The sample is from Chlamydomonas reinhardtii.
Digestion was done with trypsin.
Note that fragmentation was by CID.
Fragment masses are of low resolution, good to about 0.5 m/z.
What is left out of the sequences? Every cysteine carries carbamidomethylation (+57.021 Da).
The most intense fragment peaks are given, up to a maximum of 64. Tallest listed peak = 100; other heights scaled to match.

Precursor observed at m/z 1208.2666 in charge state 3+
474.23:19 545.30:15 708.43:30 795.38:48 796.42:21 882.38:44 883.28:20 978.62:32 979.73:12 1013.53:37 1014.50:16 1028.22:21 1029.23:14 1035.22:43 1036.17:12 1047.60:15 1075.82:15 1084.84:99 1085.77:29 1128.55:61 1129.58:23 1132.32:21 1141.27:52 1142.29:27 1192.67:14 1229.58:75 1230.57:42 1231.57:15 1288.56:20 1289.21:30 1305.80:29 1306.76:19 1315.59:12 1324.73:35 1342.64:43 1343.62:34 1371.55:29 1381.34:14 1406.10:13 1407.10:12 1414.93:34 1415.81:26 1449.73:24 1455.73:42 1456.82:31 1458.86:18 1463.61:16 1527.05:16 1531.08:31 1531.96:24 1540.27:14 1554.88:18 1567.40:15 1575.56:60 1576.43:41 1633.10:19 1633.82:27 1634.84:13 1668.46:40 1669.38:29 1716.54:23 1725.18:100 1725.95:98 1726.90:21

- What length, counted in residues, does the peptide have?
  Length: 32 residues.

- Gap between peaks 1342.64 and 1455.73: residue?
  The spacing of 113.09 matches leucine or isoleucine (L/I), whose residue mass is 113.08.

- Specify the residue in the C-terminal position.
  Arginine, R.

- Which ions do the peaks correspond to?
  474.23 [y4]; 545.30 [y5]; 708.43 [y6]; 795.38 [y7]; 882.38 [y8]; 1013.53 [y9]; 1128.55 [y10]; 1229.58 [y11]; 1342.64 [y12]; 1455.73 [y13]; 1554.88 [y14]; 1288.56 [y22^2]; 1527.05 [y26^2]; 1047.60 [b10]; 978.62 [b17^2]; 1035.22 [b18^2]; 1084.84 [b19^2]; 1141.27 [b20^2]; 1305.80 [b23^2]; 1414.93 [b25^2]; 1575.56 [b28^2]; 1633.10 [b29^2]; 1668.46 [b30^2]; 1725.18 [b31^2]; 1192.67 [b11-18]; 1132.32 [b20-18^2]; 1075.82 [y28^3 or b19-18^2]; 1371.55 [b24^2 or y24-18^2]; 796.42 [y7 iso1]; 883.28 [y8 iso1]; 1014.50 [y9 iso1]; 1129.58 [y10 iso1]; 1230.57 [y11 iso1]; 1343.62 [y12 iso1]; 1456.82 [y13 iso1]

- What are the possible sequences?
  - IALTTAEYLAYECGYHVLVILTDMSSYADALR - confident

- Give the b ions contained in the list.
  b10, b17, b18, b19, b20, b23, b25, b28, b29, b30 and b31.

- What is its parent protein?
  Vacuolar proton pump subunit B (CHLRE_02g076350v5, A8IA45), residues 271 to 302.

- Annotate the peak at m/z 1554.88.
  m/z: 1554.88 | Ion: y14 | Description: the last 14 residues (VILTDMSSYADALR), charge 1+